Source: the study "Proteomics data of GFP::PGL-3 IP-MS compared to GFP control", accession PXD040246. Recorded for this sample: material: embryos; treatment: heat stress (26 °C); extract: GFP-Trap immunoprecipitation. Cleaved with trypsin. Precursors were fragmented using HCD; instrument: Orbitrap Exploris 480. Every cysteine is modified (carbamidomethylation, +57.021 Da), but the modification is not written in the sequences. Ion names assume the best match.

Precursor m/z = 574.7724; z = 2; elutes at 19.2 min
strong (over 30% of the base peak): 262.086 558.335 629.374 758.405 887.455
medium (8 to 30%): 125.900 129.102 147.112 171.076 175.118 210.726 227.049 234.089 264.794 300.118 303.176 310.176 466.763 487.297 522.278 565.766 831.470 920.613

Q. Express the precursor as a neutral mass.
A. Mass (neutral) 1147.530 Da, computed as (m/z − 1.00728) × 2.

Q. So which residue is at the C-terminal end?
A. R, arginine.

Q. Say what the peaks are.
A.
175.12: y1
234.09: a2
262.09: b2
303.18: y3
487.30: y5
558.34: y6
565.77: prec-H2O 2+
629.37: y7
758.41: y8
887.46: y9

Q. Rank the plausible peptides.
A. TCEEAAALGAR [0.99]

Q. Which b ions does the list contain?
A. b2.